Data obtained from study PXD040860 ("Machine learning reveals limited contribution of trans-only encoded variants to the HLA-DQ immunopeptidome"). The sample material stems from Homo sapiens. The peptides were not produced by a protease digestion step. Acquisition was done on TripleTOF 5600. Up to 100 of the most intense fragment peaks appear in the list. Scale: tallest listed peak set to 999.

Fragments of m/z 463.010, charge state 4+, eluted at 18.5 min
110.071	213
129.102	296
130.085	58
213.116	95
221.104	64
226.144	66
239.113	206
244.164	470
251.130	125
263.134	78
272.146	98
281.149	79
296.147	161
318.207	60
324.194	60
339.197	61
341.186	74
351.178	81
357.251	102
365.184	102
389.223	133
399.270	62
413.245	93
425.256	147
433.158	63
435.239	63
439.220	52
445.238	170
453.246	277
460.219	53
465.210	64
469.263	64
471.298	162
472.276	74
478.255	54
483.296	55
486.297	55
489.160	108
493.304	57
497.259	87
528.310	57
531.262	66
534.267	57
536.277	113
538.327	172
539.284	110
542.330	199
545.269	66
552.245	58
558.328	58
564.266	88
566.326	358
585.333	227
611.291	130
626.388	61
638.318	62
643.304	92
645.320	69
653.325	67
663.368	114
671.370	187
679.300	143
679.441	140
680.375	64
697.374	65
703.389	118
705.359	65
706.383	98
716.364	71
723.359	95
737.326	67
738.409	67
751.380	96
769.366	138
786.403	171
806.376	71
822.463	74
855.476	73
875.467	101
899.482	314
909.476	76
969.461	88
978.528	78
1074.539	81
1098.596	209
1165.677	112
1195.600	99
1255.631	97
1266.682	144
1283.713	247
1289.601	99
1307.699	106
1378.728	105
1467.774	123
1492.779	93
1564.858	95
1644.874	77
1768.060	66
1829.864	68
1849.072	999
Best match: TTHLINAAKLDEANLPK
ID confidence: 98%
Other contenders: none
PTMs: none
Theoretical neutral mass: 1848.0105 Da
Bond coverage: 12 of 16
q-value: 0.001
Species: Homo sapiens
Neutral mass: 1848.011 Da
Residues whose order the peaks leave open: T1-L4, P16-K17
Matched peaks:
244.164: y2
357.251: y3
471.298: y4
542.330: y5
671.370: y6
786.403: y7
899.482: y8
1098.596: y10
585.333: y11²⁺
1283.713: y12
453.246: b4
566.326: b5
680.375: b6
822.463: b8
1307.699: b12
1378.728: b13
1492.779: b14
129.102: y1-H2O
130.085: y1-NH3
769.366: y7-NH3
1266.682: y12-NH3
435.239: b4-H2O
110.071: H immonium